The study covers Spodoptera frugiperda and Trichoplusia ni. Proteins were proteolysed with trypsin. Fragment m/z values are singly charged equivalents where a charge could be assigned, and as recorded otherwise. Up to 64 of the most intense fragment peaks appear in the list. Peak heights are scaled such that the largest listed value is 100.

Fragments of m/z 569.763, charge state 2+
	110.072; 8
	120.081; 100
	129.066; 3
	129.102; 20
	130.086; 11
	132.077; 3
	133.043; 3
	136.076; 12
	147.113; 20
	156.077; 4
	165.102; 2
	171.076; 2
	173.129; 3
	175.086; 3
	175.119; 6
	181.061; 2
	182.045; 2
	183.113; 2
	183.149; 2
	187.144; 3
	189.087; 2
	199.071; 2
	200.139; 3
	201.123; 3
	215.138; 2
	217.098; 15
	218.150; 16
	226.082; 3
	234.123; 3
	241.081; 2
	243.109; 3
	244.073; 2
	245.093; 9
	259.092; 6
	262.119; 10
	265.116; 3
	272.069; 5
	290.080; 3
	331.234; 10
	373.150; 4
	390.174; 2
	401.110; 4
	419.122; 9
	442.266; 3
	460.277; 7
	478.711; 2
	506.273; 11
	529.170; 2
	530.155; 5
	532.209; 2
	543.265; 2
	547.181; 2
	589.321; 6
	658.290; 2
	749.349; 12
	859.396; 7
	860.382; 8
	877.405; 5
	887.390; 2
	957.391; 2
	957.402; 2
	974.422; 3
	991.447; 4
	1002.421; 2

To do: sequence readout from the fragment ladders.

Neutral mass 1137.511 Da (precursor m/z 569.763, 2+).

y ions read from the C-terminal end; the starting point is water plus a proton (19.018):
y1 147.113: +128.095 = K
y2 218.150: +71.037 = A
y3 331.234: +113.084 = L/I
y4 460.277: +129.043 = E
y5 589.321: +129.044 = E
y6 749.349: +160.028 = C(+57.02)
y7 877.405: +128.056 = Q
y8 991.447: +114.042 = N
Remaining mass between the last y ion and MH+: 147.07 = F

b series, N-terminal residue first, counted from a proton (1.007):
b2 262.119: +261.112 = a mass that would fit F + N
b3 390.174: +128.055 = Q

We match the spectrum to FNQC(cam)EELAK, calculated mass 1137.512 Da. The steps do not tell L from I, so the letters chosen there are not shown by the ladders.

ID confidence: 99%
Explained peaks: immonium F = 120.08 | y1 = 147.11 | y1-H2O = 129.10 | y2 = 218.15 | y6 = 749.35 | y1-NH3 = 130.09 | b2 = 262.12 | y3 = 331.23 | b2-NH3 = 245.09 | internal-C(cam)EE = 419.12 | y7-NH3 = 860.38 | y7-H2O = 859.40 | y4 = 460.28 | y5 = 589.32 | internal-EE = 259.09 | internal-C(cam)E-H2O = 272.07 | y7 = 877.41 | b3-NH3 = 373.15 | y8 = 991.45 | internal-C(cam)EE-H2O = 401.11 | a2 = 234.12 | y2-NH3 = 201.12 | internal-C(cam)E = 290.08 | y2-H2O = 200.14 | internal-NQ = 243.11 | immonium C(cam) = 133.04 | y4-H2O = 442.27 | b3 = 390.17 | internal-C(cam)EEL = 532.21 | internal-EE-H2O = 241.08 | internal-QC(cam)EE = 547.18